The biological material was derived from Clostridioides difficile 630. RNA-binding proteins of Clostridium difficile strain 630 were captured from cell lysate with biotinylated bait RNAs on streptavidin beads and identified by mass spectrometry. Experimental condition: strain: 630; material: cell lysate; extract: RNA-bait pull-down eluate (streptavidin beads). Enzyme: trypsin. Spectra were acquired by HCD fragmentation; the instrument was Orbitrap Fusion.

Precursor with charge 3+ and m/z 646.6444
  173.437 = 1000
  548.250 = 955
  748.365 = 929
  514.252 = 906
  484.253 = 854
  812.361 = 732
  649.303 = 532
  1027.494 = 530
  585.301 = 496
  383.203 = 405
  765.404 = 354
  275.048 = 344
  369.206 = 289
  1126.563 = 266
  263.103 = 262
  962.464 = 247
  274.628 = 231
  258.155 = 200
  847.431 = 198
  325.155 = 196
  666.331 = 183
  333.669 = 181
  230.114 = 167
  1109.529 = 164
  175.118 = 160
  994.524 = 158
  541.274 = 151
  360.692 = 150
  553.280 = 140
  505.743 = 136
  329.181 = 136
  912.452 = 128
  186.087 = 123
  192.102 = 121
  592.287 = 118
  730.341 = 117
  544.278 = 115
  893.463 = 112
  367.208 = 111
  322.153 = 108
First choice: KTHNQGVFDVYTPEM[+15.9949]R
ID confidence: 99%
Other contenders: none found
PTMs: oxidation on M15
Monoisotopic mass: 1936.9101 Da
Share of listed intensity explained: 73%
Cleavages seen: 9 of 15
Measured neutral mass: 1936.911 Da
Residues the ladder does not order: K1-H3, N4-G6, F8-D9, P13-E14
Ions assigned: 175.12 y(1); 322.15 y(2); 548.25 y(4); 274.63 y(4)^2+; 649.30 y(5); 325.16 y(5)^2+; 812.36 y(6); 367.21 b(3); 666.33 b(6); 333.67 b(6)^2+; 765.40 b(7); 383.20 b(7)^2+; 1027.49 b(9); 514.25 b(9)^2+; 1126.56 b(10); 258.16 y(2)-CH4SO; 484.25 y(4)-CH4SO; 585.30 y(5)-CH4SO; 748.37 y(6)-CH4SO; 847.43 y(7)-CH4SO; 592.29 b(5)-NH3; 505.74 b(9)-NH3^2+; 1109.53 b(10)-NH3; 186.09 internal-QG; 263.10 internal-FD